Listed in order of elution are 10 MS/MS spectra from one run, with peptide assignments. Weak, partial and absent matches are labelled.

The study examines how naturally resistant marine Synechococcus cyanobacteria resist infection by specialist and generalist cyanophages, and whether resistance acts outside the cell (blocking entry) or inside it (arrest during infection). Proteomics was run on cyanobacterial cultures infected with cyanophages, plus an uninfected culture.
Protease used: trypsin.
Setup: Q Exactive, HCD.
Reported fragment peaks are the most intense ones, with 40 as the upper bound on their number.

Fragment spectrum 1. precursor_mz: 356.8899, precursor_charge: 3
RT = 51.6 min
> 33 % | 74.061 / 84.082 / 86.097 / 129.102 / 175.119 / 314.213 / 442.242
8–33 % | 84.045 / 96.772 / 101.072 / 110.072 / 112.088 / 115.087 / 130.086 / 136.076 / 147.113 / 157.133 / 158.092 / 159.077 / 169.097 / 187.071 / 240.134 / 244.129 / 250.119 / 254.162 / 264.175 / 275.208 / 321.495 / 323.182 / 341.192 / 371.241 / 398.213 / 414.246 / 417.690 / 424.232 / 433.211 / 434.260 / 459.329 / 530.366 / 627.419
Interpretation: RPSTPAALKK (firm)
Modified residues: none
Precursor mass error: +2.6 ppm
Share of listed intensity explained: 62%
Observed mass: 1067.648 Da
Fragment annotation: 74.06: y1^2+, 84.08: imm. K-17, 86.10: imm. L/I, 112.09: imm. R-17, 129.10: y1-18, 130.09: y1-17, 147.11: y1, 169.10: internal PA, 240.13: internal PAA, 254.16: b2, 275.21: y2, 314.21: y6^2+, 323.18: b3-18, 341.19: b3, 414.25: a4, 424.23: b4-18, 442.24: b4, 459.33: y4, 530.37: y5, 627.42: y6

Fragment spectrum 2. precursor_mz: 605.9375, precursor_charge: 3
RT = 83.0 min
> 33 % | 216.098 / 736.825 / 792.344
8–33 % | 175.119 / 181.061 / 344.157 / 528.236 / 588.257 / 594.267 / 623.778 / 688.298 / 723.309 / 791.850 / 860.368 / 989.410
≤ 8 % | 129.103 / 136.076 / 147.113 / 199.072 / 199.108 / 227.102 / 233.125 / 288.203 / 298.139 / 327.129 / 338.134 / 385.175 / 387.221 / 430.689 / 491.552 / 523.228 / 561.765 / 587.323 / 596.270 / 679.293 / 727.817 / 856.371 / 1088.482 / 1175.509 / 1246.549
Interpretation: SQQPDASIEHEASTC(+57.02)R (firm)
Modified residues: carbamidomethylation on C15
Precursor mass error: +2.9 ppm
Share of listed intensity explained: 71%
Observed mass: 1814.791 Da
Fragment annotation: 175.12: y1, 199.07: b2-17, 216.10: b2, 327.13: b3-17, 344.16: b3, 430.69: y7^2+, 491.55: y13^3+, 523.23: y4, 594.27: y5, 679.29: y12-18^2+, 688.30: y12^2+, 723.31: y6, 727.82: y13-18^2+, 736.83: y13^2+, 791.85: y14-18^2+, 792.34: y14-17^2+, 856.37: y15-17^2+, 860.37: y7, 989.41: y8

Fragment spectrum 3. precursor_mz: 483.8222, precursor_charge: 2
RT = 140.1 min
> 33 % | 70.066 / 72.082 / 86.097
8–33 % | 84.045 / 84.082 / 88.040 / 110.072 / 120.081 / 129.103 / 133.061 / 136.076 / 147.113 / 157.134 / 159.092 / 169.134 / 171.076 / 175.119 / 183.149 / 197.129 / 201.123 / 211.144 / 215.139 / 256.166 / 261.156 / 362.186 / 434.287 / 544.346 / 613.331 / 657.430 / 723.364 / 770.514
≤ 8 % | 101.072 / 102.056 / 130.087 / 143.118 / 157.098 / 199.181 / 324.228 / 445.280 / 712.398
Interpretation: VPIIVAINK (fair); alternatively VPLIVAINK (speculative)
These differ only by I and L, which have the same mass.
Observed mass: 965.630 Da
Fragment annotation (best match): 70.07: imm. P, 72.08: imm. V, 84.08: imm. K-17, 86.10: imm. L/I, 129.10: y1-18, 130.09: y1-17, 147.11: y1, 169.13: a2, 183.15: internal PI-28, 197.13: b2, 211.14: internal PI, 261.16: y2, 324.23: internal PII, 434.29: y8^2+, 445.28: y4, 544.35: y5, 657.43: y6, 770.51: y7

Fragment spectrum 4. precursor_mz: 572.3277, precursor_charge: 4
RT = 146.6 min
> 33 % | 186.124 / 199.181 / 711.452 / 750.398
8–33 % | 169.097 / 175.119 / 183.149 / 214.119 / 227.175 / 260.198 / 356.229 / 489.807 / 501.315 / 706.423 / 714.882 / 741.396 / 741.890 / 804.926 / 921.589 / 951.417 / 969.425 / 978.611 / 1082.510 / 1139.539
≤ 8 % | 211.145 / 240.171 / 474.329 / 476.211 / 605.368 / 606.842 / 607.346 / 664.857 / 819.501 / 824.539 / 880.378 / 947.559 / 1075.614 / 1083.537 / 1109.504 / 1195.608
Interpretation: IIETADHTAATAIGPIPLPTKR (good)
Modified residues: none
Precursor mass error: +3.2 ppm
Share of listed intensity explained: 48%
Observed mass: 2285.282 Da
Fragment annotation: 175.12: y1, 183.15: internal PI-28, 199.18: a2, 211.15: internal PI, 227.18: b2, 356.23: y6^2+, 489.81: y9^2+, 501.32: y4, 711.45: y6, 824.54: y7, 921.59: y8, 978.61: y9, 1195.61: b12

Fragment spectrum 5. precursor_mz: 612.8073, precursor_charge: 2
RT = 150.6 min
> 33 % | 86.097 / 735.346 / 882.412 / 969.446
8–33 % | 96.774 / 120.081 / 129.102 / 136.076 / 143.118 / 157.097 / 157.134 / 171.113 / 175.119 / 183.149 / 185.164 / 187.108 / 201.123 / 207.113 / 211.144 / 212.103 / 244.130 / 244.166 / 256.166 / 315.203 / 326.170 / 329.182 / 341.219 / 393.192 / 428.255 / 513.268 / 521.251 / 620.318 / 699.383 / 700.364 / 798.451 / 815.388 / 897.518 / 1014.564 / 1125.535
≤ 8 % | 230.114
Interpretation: VGVSFDVQSMR (firm)
Modified residues: none
Precursor mass error: +2.6 ppm
Share of listed intensity explained: 51%
Observed mass: 1223.600 Da
Fragment annotation: 120.08: imm. F, 129.10: a2, 157.10: b2, 175.12: y1, 187.11: internal VS, 244.13: internal GVS, 256.17: b3, 393.19: y3, 521.25: y4, 620.32: y5, 735.35: y6, 815.39: b8-17, 882.41: y7, 969.45: y8, 1125.54: y10

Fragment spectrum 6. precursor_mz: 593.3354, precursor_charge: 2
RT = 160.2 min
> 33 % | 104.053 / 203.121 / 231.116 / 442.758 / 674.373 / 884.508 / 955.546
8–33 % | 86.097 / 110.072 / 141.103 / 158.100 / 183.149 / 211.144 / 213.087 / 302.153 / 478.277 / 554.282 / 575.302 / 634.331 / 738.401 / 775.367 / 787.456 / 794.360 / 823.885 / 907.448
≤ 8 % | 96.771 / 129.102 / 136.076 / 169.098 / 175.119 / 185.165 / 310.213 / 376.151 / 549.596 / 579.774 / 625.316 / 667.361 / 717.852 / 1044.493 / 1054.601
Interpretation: MVAPIVDEIAK (firm)
Modified residues: none
Precursor mass error: +7.4 ppm
Share of listed intensity explained: 74%
Observed mass: 1184.656 Da
Fragment annotation: 86.10: imm. L/I, 104.05: imm. M, 129.10: y1-18, 141.10: internal AP-28, 169.10: internal AP, 183.15: internal PI-28, 203.12: a2, 211.14: internal PI, 231.12: b2, 302.15: b3, 310.21: internal PIV, 442.76: y8^2+, 478.28: y9^2+, 554.28: internal PIVDE, 575.30: y5, 674.37: y6, 787.46: y7, 884.51: y8, 955.55: y9

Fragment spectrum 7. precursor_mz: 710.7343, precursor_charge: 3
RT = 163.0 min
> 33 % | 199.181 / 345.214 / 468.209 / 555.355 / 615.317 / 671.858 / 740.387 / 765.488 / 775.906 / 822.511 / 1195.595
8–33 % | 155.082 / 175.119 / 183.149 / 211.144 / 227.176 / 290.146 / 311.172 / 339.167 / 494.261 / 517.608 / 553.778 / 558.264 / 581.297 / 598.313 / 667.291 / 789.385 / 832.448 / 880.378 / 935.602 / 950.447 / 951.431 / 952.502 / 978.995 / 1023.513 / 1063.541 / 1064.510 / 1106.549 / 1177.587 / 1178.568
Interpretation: IIETADHTAATAIGPIPLPTK (good)
Modified residues: none
Precursor mass error: +3.7 ppm
Share of listed intensity explained: 51%
Observed mass: 2129.181 Da
Fragment annotation: 155.08: internal GP, 183.15: internal PI-28, 199.18: a2, 211.14: internal PI, 227.18: b2, 345.21: y3, 553.78: b11-18^2+, 555.36: y5, 765.49: y7, 822.51: y8, 935.60: y9, 952.50: y19^2+, 1023.51: b10, 1106.55: b11-18, 1177.59: b12-18, 1195.60: b12

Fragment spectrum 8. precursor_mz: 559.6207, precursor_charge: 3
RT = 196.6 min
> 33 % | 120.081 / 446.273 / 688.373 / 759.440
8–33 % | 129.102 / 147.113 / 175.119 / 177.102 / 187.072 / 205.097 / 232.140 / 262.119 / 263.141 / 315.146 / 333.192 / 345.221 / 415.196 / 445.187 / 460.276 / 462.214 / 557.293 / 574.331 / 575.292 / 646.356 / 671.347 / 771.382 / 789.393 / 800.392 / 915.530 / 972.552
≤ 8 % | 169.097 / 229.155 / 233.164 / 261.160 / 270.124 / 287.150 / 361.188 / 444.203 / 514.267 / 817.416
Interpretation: QWFLVDAENQTLGR (firm)
Modified residues: none
Precursor mass error: +5.0 ppm
Share of listed intensity explained: 58%
Observed mass: 1675.840 Da
Fragment annotation: 120.08: imm. F, 175.12: y1, 187.07: internal DA, 232.14: y2, 233.16: internal FL-28, 261.16: internal FL, 287.15: a2, 315.15: b2, 345.22: y3, 444.20: b3-18, 445.19: b3-17, 446.27: y4, 462.21: b3, 557.29: b4-18, 574.33: y5, 575.29: b4, 671.35: y6-17, 688.37: y6, 771.38: b6-18, 789.39: b6, 800.39: y7-17, 817.42: y7

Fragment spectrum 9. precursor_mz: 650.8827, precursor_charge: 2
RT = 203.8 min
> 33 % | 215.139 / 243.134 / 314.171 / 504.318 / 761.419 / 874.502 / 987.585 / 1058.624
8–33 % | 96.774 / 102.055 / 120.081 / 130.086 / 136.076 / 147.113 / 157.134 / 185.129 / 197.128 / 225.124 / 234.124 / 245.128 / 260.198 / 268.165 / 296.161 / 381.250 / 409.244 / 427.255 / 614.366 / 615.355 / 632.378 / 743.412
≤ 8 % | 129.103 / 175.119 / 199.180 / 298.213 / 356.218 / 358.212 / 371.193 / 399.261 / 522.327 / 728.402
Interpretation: ELALLEQPFIK (firm)
Modified residues: none
Precursor mass error: +5.4 ppm
Share of listed intensity explained: 88%
Observed mass: 1299.751 Da
Fragment annotation: 102.06: a1, 120.08: imm. F, 129.10: y1-18, 130.09: y1-17, 147.11: y1, 157.13: internal LA-28, 185.13: internal LA, 215.14: a2, 225.12: b2-18, 243.13: b2, 245.13: internal PF, 260.20: y2, 296.16: b3-18, 298.21: internal LAL, 314.17: b3, 356.22: internal LLE, 358.21: internal PFI, 371.19: internal LEQ, 399.26: a4, 409.24: b4-18, 427.26: b4, 504.32: y4, 522.33: b5-18, 615.36: y5-17, 632.38: y5, 743.41: y6-18, 761.42: y6, 874.50: y7, 987.59: y8, 1058.62: y9

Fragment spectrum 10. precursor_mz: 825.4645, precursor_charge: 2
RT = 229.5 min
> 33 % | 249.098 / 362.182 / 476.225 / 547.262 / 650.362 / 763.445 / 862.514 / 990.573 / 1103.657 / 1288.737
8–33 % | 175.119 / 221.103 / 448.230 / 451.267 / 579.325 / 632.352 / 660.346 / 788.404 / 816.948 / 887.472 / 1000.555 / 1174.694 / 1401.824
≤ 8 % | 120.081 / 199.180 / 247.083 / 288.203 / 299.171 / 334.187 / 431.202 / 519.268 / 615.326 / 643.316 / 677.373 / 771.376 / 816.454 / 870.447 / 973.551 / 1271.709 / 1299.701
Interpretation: (-17.03)-QHLNALQVIAQYLR (firm)
Modified residues: cyclisation to pyroglutamate on the N-terminus
Precursor mass error: +5.8 ppm
Share of listed intensity explained: 96%
Observed mass: 1648.914 Da
Fragment annotation: 175.12: y1, 221.10: a2, 249.10: b2, 288.20: y2, 299.17: internal LNA, 334.19: a3, 362.18: b3, 448.23: a4, 451.27: y3, 476.23: b4, 519.27: a5, 547.26: b5, 579.33: y4, 632.35: a6, 643.32: b6-17, 650.36: y5, 660.35: b6, 763.45: y6, 771.38: b7-17, 788.40: b7, 816.45: parent-18^2+, 816.95: parent-17^2+, 862.51: y7, 870.45: b8-17, 887.47: b8, 973.55: y8-17, 990.57: y8, 1000.56: b9, 1103.66: y9, 1174.69: y10, 1271.71: y11-17, 1288.74: y11, 1401.82: y12